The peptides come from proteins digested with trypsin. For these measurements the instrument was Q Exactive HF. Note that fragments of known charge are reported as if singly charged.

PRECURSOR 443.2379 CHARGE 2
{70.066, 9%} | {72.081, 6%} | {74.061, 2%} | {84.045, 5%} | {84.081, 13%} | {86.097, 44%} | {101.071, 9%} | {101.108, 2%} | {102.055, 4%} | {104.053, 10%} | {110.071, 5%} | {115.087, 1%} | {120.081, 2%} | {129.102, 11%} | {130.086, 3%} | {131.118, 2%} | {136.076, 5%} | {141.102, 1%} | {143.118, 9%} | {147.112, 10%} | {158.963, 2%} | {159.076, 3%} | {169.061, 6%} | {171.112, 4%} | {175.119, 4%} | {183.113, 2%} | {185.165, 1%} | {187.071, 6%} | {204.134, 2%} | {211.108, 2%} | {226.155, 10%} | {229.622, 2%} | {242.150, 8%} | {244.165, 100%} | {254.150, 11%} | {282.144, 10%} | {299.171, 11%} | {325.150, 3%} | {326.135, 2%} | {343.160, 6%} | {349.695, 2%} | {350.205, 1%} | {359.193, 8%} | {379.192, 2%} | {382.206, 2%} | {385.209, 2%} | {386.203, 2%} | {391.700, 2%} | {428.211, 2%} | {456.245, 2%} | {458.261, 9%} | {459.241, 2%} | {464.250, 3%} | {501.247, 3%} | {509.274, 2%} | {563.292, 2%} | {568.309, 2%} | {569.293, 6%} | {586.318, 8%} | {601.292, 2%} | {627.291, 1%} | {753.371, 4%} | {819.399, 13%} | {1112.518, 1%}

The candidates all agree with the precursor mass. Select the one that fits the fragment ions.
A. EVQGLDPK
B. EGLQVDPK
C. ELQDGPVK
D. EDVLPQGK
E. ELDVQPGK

Candidate B. Per candidate, the matched b and y ions number 3 for A, 8 for B, 1 for C, 2 for D and 2 for E.

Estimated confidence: 0.99
Labelled peaks:
ion	m/z
imm(P)	70.066
imm(V)	72.081
imm(E-H2O)	84.045
imm(K-NH3)	84.081
imm(L/I)	86.097
imm(Q)	101.071
imm(K)	101.108
a1	102.055
y1-H2O	129.102
y1-NH3	130.086
GL-CO internal	143.118
y1	147.112
a2	159.076
b2-H2O	169.061
GL internal	171.112
b2	187.071
y2-H2O	226.155
LQ internal	242.150
y2	244.165
b3-H2O	282.144
GLQ internal	299.171
QVD internal	343.160
y6^2	350.205
y3	359.193
b4	428.211
LQVD internal	456.245
y4	458.261
b5-H2O	509.274
y5-H2O	568.309
y5-NH3	569.293
y5	586.318